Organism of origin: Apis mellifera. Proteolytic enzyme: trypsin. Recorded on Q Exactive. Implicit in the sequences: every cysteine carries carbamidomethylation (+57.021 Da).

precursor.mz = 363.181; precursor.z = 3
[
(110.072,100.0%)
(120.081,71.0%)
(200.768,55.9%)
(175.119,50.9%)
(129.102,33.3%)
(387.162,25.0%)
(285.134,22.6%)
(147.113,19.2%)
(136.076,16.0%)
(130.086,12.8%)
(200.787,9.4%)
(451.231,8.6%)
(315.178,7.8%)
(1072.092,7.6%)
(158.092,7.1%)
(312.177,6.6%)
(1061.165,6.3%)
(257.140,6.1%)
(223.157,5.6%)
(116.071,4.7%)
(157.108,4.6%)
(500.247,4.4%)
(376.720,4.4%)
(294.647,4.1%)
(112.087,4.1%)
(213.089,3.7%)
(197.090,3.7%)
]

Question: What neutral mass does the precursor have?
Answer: 1086.521 Da [(m/z − 1.00728) × 3].

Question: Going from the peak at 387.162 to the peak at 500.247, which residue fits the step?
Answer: Gap of 113.085 observed, consistent with residue mass 113.084 for leucine or isoleucine (L/I).

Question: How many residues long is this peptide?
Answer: A total of 8 residues.

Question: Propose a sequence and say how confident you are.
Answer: RDDIHEFR
How sure: firm
Alternatives: none

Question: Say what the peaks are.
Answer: imm H (110.072) | imm R-NH3 (112.087) | imm F (120.081) | y1-H2O+ (157.108) | y1-NH3+ (158.092) | y1+ (175.119) | y4++ (294.647) | b3+ (387.162) | y3+ (451.231) | b4+ (500.247)

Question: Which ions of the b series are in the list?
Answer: b3 and b4.

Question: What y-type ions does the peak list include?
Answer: y1, y3 and y4.